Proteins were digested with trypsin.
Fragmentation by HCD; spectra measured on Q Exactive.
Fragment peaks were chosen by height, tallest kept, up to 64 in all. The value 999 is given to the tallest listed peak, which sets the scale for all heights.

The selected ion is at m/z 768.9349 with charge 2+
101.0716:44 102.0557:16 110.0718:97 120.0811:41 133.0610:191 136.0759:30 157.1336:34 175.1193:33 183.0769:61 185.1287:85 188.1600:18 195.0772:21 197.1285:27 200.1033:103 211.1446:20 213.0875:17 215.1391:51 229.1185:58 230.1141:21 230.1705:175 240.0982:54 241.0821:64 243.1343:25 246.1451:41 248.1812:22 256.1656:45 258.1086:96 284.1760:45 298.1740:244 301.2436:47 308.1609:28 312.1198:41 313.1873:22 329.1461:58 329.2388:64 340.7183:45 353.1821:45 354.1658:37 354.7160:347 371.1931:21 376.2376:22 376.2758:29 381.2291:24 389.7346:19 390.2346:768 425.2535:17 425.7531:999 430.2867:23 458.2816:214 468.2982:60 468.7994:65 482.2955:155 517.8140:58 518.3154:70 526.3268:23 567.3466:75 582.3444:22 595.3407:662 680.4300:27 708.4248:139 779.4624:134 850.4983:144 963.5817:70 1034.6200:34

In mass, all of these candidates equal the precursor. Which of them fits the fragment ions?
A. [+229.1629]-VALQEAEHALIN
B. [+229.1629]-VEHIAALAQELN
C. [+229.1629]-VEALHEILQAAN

B. b and y ions with a match: 3 for A, 13 for B and 4 for C.

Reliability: 99%
Identified fragments: 425.7531 = b6++, 595.3407 = b3+, 458.2816 = b2+, 133.0610 = y1+, 230.1705 = whole tag, 482.2955 = b7++, 850.4983 = b6+, 708.4248 = b4+, 779.4624 = b5+, 200.1033 = int AQ, 110.0718 = imm. H, 258.1086 = int QE, 185.1287 = int IA, 567.3466 = a3+, 518.3154 = b8++ isotope, 963.5817 = b7+, 329.2388 = b1+, 517.8140 = b8++, 329.1461 = int AQE, 229.1185 = y2-NH3+, 240.0982 = int QE-H2O, 215.1391 = int EL-CO, 301.2436 = a1+, 256.1656 = int IAA, 353.1821 = int QEL-H2O, 101.0716 = imm. Q, 246.1451 = y2+, 1034.6200 = b8+, 157.1336 = int IA-CO, 680.4300 = a4+, 243.1343 = int EL, 430.2867 = a2+, 313.1873 = int LAQ, 230.1141 = int QE-CO, 371.1931 = int QEL, 102.0557 = imm. E